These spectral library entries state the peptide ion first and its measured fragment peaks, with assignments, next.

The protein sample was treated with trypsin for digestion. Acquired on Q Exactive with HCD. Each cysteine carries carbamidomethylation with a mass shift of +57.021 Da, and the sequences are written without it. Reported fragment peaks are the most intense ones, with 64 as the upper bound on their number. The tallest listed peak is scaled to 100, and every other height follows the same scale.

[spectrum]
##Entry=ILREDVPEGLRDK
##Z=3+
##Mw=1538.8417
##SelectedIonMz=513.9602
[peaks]
129.103:26 = y1-H2O+
130.087:8 = y1-NH3+
133.824:4
136.076:8
141.102:8
147.113:10 = y1+
149.024:23
153.795:5
167.034:6
167.945:4
185.165:6
191.926:5
199.108:23 = int. PE-CO
199.182:4 = a2+
215.140:5
227.103:9 = int. PE
234.145:7
242.824:6
273.497:5
274.344:4
321.602:5
328.110:6
363.046:5
531.328:5 = y4+
553.113:6
555.365:5
558.243:5
588.348:50 = y5+
613.333:6
627.348:100 = b5+
679.925:5
695.584:5
714.590:5
717.390:26 = y6+
726.415:53 = b6+
814.146:6
814.443:42 = y7+
907.213:5
964.198:5
1098.206:6
1121.221:5
Estimated confidence: 0.99